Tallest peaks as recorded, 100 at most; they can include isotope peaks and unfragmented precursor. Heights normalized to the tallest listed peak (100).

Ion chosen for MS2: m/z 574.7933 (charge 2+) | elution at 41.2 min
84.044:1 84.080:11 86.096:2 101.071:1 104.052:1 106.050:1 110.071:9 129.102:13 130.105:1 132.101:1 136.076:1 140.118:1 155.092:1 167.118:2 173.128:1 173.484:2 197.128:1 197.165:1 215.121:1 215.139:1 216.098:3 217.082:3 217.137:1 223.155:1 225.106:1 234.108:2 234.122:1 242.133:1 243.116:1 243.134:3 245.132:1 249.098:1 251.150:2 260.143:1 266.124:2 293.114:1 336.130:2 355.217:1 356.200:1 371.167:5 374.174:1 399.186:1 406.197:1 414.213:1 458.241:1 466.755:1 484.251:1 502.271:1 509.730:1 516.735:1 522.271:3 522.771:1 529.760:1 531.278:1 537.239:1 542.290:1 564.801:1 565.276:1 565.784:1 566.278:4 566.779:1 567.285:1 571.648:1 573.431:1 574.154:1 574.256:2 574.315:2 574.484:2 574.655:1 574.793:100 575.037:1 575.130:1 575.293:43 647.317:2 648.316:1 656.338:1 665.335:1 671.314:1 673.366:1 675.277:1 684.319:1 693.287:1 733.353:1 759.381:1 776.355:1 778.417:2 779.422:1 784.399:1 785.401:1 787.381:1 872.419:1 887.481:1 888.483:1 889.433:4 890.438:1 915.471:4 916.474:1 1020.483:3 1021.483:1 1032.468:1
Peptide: KMLEYLHQS
Reliability: very strong
Elemental formula: C51H81N13O15S | Precursor mass error: +2.1 ppm | Explained intensity: 82% | From protein: AP-4 complex subunit epsilon-1 (AP4E1, Q9UPM8) | Location: 412-420 | Species: Homo sapiens | Observed mass: 1147.572 Da
What each peak is: immonium E-H2O = 84.044, immonium K-NH3 = 84.080, immonium L/I = 86.096, immonium Q = 101.071, immonium M = 104.052, y1+ = 106.050, immonium H = 110.071, immonium Y = 136.076, internal-LE-CO = 215.139, y2-H2O+ = 216.098, y2-NH3+ = 217.082, internal-ML-CO = 217.137, internal-LH-CO = 223.155, y2+ = 234.108, b2-H2O+ = 242.133, b2-NH3+ = 243.116, internal-LE = 243.134, internal-ML = 245.132, internal-LH = 251.150, b2+ = 260.143, internal-HQ = 266.124, internal-EY = 293.114, b3-H2O+ = 355.217, b3-NH3+ = 356.200, y3+ = 371.167, internal-MLE = 374.174, internal-LEY = 406.197, internal-YLH = 414.213, b7++ = 458.241, y4+ = 484.251, b4+ = 502.271, b8++ = 522.271, b8++ 13C = 522.771, internal-MLEY = 537.239, parent-H2O++ = 565.784, parent-NH3++ = 566.278, parent-NH3++ 13C = 566.779, parent-NH3++ 13C2 = 567.285, parent++ = 574.793, parent++ 13C = 575.293, y5+ = 647.317, y5+ 13C = 648.316, b5+ = 665.335, y6+ = 776.355, b6+ = 778.417, b6+ 13C = 779.422, y7-NH3+ = 872.419, a7+ = 887.481, a7+ 13C = 888.483, y7+ = 889.433, y7+ 13C = 890.438, b7+ = 915.471, b7+ 13C = 916.474, y8+ = 1020.483, y8+ 13C = 1021.483

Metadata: Taxon: Homo sapiens. Experimental condition: run type: fraction series; strain: SK-N-MC expressing HLA-A*02:01; material: cells; health: Ewing sarcoma; treatment: interferon gamma; dose: 100 IU/mL; time: 24 h; extract: HLA class I peptides (bb7.2 immunoprecipitation); fraction: 6. The peptides went into the measurement without being digested by a protease. For these measurements the instrument was Orbitrap Fusion and fragmentation was done by HCD.